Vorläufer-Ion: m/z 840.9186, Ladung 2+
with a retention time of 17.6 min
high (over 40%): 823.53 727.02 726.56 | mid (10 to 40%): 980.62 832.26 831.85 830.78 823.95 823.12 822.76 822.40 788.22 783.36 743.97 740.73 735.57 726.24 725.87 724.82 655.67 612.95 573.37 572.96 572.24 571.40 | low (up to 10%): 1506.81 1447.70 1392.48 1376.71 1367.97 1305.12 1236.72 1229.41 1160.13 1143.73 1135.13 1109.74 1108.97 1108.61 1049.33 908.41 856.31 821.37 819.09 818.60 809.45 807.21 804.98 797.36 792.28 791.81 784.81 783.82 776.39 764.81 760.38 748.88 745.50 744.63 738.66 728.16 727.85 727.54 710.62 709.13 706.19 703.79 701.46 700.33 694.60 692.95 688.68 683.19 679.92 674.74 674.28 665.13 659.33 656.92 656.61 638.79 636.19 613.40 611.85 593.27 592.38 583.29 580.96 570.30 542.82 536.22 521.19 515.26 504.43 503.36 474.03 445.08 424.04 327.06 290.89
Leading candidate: VTDEKKESATAESASK (99%)
Formula: C68H117N19O30
Intensity explained: 11%
Annotation:
y5-H2O 503.36
b5 573.37
y6 592.38
b6 701.46
precursor-H2O^2 832.26
y10 980.62
y11 1108.61
b11-NH3 1143.73
y12 1236.72
b13 1376.71
b14 1447.70

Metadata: The biological source of the sample is Arabidopsis thaliana. The study searches for proteins interacting with ARGONAUTE 1 (AGO1) in Arabidopsis seedlings grown under copper deficiency or copper sufficiency. Twin-Strep-tagged AGO1 complexes from independent transgenic lines were affinity purified and identified by tandem MS, with a TST-GFP line as a control for nonspecific binding. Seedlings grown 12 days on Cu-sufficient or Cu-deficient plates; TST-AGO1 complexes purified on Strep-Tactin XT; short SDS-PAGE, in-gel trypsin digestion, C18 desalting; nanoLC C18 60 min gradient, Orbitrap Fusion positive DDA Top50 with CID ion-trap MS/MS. Conditions of this sample: strain: Col-0; material: seedlings; time: 12 days growth; extract: Strep-Tactin affinity purification of TST-AGO1 complexes. Cleaved with trypsin. Measured on Orbitrap Fusion (CID). MS2 resolution: low (0.5 m/z tolerance).